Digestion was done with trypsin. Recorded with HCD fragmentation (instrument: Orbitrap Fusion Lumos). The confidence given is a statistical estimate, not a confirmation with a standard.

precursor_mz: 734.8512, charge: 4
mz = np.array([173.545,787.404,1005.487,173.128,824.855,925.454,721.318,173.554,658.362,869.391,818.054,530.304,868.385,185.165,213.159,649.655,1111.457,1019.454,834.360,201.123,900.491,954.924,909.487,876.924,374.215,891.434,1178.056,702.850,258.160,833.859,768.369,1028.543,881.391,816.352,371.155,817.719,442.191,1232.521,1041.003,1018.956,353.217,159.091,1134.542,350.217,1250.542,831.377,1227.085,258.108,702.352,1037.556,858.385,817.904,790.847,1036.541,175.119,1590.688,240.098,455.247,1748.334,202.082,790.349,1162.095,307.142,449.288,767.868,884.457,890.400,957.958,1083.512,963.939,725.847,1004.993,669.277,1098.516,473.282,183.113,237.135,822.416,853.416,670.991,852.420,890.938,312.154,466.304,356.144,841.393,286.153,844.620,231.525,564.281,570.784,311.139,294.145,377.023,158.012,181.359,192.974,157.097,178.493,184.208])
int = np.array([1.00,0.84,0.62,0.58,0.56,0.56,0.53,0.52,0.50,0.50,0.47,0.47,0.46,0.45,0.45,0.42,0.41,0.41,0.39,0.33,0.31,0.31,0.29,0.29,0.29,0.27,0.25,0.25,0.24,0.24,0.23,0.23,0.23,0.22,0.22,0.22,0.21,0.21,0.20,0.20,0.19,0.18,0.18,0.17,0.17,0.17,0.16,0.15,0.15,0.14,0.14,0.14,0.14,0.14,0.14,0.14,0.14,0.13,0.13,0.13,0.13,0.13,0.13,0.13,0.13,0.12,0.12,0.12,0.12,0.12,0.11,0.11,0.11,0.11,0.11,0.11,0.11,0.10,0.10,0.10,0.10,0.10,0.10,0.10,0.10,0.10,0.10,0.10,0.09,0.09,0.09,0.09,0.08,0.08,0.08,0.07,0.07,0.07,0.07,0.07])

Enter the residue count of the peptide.
Peptide length = 25 residues.

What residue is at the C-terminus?
Arginine [R].

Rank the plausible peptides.
EC[+57.0215]IEHHSAFPEELSLEQIEQGVAQR
Certainty: 0.99

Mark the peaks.
- 175.119: y1 +R
- 374.215: y3 +AQ
- 473.282: y4 +V
- 530.304: y5 +G
- 658.362: y6 +Q
- 787.404: y7 +E
- 900.491: y8 +I
- 1028.543: y9 +Q
- 1111.457: b9
- 371.155: b9^3
- 790.349: b13^2
- 833.859: b14^2 +S
- 890.400: b15^2 +L
- 954.924: b16^2 +E
- 1018.956: b17^2 +Q
- 286.153: y2-NH3
- 570.784: y10-NH3^2
- 824.855: b14-H2O^2
- 881.391: b15-H2O^2
- 356.144: int(PEE)
- 790.847: b13^2 iso1
- 834.360: b14^2 iso1
- 1019.454: b17^2 iso1

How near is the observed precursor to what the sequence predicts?
Theory gives m/z 734.8515; the error is then -0.5 ppm.

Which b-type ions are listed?
b9, b13, b14, b15, b16 and b17.